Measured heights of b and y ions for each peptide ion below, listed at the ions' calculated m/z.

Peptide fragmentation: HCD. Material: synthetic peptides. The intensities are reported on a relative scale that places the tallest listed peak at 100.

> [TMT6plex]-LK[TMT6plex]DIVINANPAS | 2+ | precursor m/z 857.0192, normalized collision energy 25
> 274.140 27 y3;
> 388.183 6 y4;
> 570.891 4 b6(2+);
> 573.263 2 y6;
> 627.913 8 b7(2+);
> 663.431 17 b8(2+);
> 686.347 2 y7;
> 720.453 100 b9(2+);
> 768.979 7 b10(2+);
> 804.498 37 b11(2+);
> 815.539 5 b3;
> 898.499 1 y9;
> 928.623 2 b4;
> 1027.692 4 b5;
> 1140.776 6 b6;
> 1254.819 3 b7;
> 1325.856 6 b8;
> 1439.899 17 b9

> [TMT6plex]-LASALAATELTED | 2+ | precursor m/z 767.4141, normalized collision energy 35
> 134.045 5 y1;
> 263.087 7 y2;
> 364.135 11 y3;
> 501.323 13 b3;
> 572.361 46 b4;
> 685.445 87 b5;
> 756.482 100 b6;
> 827.519 55 b7;
> 928.567 20 b8;
> 1057.609 26 b9;
> 1170.693 5 b10

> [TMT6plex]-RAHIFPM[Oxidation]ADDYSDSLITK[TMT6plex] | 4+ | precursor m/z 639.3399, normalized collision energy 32
> 295.707 3 y3(2+);
> 366.874 1 b7(3+);
> 376.276 34 y1;
> 427.764 4 b5(2+);
> 428.896 2 b9(3+);
> 467.238 5 b10(3+);
> 477.323 100 y2;
> 521.592 1 b11(3+);
> 549.808 6 b7(2+);
> 550.603 4 b12(3+);
> 585.326 3 b8(2+);
> 588.945 2 b13(3+);
> 590.407 49 y3;
> 594.367 2 b3;
> 617.956 4 b14(3+);
> 642.840 9 b9(2+);
> 700.353 35 b10(2+);
> 703.492 3 y4;
> 707.451 2 b4;
> 781.885 15 b11(2+);
> 790.524 2 y5;
> 825.401 4 b12(2+);
> 850.916 5 y13(2+);
> 854.520 4 b5;
> 882.914 15 b13(2+);
> 926.430 15 b14(2+);
> 982.972 6 b15(2+)

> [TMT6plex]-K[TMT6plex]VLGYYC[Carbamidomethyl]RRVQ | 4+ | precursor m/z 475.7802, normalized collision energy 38
> 147.076 17 y1;
> 294.218 17 b1(2+);
> 343.752 21 b2(2+);
> 359.693 2 y5(2+);
> 400.294 16 b3(2+);
> 402.246 8 y3;
> 428.805 100 b4(2+);
> 500.292 11 b8(3+);
> 510.336 56 b5(2+);
> 551.267 5 y8(2+);
> 552.325 7 b9(3+);
> 585.348 4 b10(3+);
> 587.428 3 b1;
> 591.868 10 b6(2+);
> 607.809 9 y9(2+);
> 657.343 8 y10(2+);
> 749.934 3 b8(2+);
> 856.602 2 b4

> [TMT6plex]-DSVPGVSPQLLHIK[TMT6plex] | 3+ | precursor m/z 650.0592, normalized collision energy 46
> 313.713 12 y3(2+);
> 345.197 23 b1;
> 376.276 81 y1;
> 432.229 69 b2;
> 489.360 65 y2;
> 531.298 100 b3;
> 626.419 30 y3;
> 628.350 6 b4;
> 685.372 52 b5;
> 739.503 9 y4;
> 784.440 19 b6;
> 852.587 2 y5;
> 871.472 18 b7;
> 1096.584 2 b9

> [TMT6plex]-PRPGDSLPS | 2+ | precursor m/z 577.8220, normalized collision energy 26
> 203.103 100 y2;
> 316.187 2 y3;
> 376.716 48 b5(2+);
> 420.232 20 b6(2+);
> 476.774 53 b7(2+);
> 483.324 5 b2;
> 525.301 24 b8(2+);
> 672.320 3 y7;
> 752.425 11 b5;
> 839.457 12 b6;
> 952.541 84 b7

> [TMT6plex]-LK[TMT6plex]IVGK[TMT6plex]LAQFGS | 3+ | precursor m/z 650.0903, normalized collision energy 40
> 106.050 12 y1;
> 163.071 25 y2;
> 310.140 15 y3;
> 343.254 54 b1;
> 350.760 100 b2(2+);
> 407.302 94 b3(2+);
> 438.198 4 y4;
> 456.836 60 b4(2+);
> 485.347 12 b5(2+);
> 663.976 67 b6(2+);
> 700.512 25 b2;
> 720.518 40 b7(2+);
> 756.036 56 b8(2+);
> 803.508 17 y11(2+);
> 813.596 23 b3;
> 820.065 42 b9(2+);
> 912.665 17 b4;
> 969.686 4 b5;
> 979.577 6 y7;
> 1036.599 31 y8;
> 1135.667 19 y9;
> 1248.751 8 y10

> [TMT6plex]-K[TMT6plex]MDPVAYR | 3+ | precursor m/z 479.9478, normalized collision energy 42
> 175.119 37 y1;
> 294.218 11 b1(2+);
> 338.182 5 y2;
> 359.738 6 b2(2+);
> 409.219 6 y3;
> 417.251 91 b3(2+);
> 465.778 16 b4(2+);
> 508.288 2 y4;
> 515.312 14 b5(2+);
> 550.831 4 b6(2+);
> 587.428 3 b1;
> 605.341 100 y5;
> 833.496 2 b3;
> 851.408 3 y7

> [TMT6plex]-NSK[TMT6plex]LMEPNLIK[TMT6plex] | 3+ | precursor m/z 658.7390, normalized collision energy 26
> 344.213 2 b1;
> 376.276 17 y1;
> 394.755 5 b3(2+);
> 407.273 14 y5(2+);
> 451.297 9 b4(2+);
> 471.795 1 y6(2+);
> 489.360 11 y2;
> 516.817 22 b5(2+);
> 581.339 100 b6(2+);
> 602.444 5 y3;
> 629.865 6 b7(2+);
> 686.887 12 b8(2+);
> 716.487 3 y4;
> 743.429 20 b9(2+);
> 772.486 2 y9(2+);
> 799.971 13 b10(2+);
> 813.540 46 y5;
> 816.002 5 y10(2+);
> 901.587 2 b4;
> 942.582 7 y6;
> 1073.623 3 y7;
> 1161.670 11 b6;
> 1186.707 3 y8

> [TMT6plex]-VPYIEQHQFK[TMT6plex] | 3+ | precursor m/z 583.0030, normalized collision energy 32
> 326.205 2 y3(2+);
> 329.239 40 b1;
> 376.276 31 y1;
> 394.734 39 y4(2+);
> 426.291 2 b2;
> 458.764 5 y5(2+);
> 523.344 100 y2;
> 548.803 29 b7(2+);
> 579.827 4 y7(2+);
> 589.355 46 b3;
> 612.832 33 b8(2+);
> 651.403 96 y3;
> 686.367 6 b9(2+);
> 702.439 39 b4;
> 709.885 41 y9(2+);
> 788.462 33 y4;
> 831.481 60 b5;
> 916.520 6 y5;
> 959.540 72 b6;
> 1045.563 5 y6;
> 1096.599 4 b7;
> 1158.647 1 y7

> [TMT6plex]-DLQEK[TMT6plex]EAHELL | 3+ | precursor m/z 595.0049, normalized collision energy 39
> 132.102 5 y1;
> 245.186 4 y2;
> 345.197 14 b1;
> 458.281 12 b2;
> 511.287 2 y4;
> 536.824 29 b5(2+);
> 586.340 10 b3;
> 601.345 98 b6(2+);
> 636.864 100 b7(2+);
> 705.393 9 b8(2+);
> 715.382 4 b4;
> 769.914 2 b9(2+)

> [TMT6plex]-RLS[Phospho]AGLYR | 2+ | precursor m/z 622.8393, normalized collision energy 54
> 175.119 100 y1;
> 338.182 11 y2;
> 386.271 29 b1;
> 451.266 4 y3;
> 499.355 2 b2;
> 508.288 6 y4;
> 579.325 5 y5;
> 666.354 3 b3

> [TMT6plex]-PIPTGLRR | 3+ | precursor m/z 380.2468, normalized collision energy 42
> 175.119 100 y1;
> 222.656 2 y3(2+);
> 251.166 6 y4(2+);
> 301.690 3 y5(2+);
> 327.223 13 b1;
> 331.220 2 y2;
> 350.217 32 y6(2+);
> 406.759 2 y7(2+);
> 440.307 75 b2;
> 501.326 5 y4;
> 602.373 5 y5;
> 695.429 2 b5;
> 699.426 14 y6;
> 812.510 2 y7